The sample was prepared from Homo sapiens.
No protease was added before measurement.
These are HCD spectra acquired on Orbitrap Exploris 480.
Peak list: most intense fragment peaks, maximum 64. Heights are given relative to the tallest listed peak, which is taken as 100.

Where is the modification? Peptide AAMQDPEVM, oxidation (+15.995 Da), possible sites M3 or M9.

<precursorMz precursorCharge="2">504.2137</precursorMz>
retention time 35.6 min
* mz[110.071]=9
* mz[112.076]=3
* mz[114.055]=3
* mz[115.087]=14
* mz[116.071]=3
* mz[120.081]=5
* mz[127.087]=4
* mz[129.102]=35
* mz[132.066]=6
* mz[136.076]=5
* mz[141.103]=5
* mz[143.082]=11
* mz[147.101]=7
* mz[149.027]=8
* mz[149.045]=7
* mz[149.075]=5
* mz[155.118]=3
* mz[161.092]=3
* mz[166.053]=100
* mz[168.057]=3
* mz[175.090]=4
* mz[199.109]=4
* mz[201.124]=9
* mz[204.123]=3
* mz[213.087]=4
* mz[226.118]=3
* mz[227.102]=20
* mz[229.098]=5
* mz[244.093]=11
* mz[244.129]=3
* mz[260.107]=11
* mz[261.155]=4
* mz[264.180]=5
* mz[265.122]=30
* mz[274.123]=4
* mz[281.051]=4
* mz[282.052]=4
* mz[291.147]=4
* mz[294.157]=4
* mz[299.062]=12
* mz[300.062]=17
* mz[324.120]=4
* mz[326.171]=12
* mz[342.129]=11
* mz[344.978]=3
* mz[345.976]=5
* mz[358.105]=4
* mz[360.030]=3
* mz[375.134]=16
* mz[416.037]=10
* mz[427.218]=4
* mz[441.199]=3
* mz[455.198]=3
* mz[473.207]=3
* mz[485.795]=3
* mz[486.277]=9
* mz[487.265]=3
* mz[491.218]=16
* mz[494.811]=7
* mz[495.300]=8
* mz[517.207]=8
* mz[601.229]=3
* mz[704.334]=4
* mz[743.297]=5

It sits on M9: AAMQDPEVM[Oxidation]. Looking at y1+ at 166.053, y2+ at 265.122 and y4+ at 491.218, the match is with M9, not with M3.

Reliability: 0.99
Fragment annotation:
166.053,y1+
265.122,y2+
491.218,y4+
143.082,b2+
274.123,b3+
517.207,b5+
201.124,y2-CH4SO+
427.218,y4-CH4SO+
473.207,y4-H2O+
115.087,a2+
324.120,int DPE-H2O
326.171,int PEV
342.129,int DPE
375.134,int MQD
441.199,int DPEV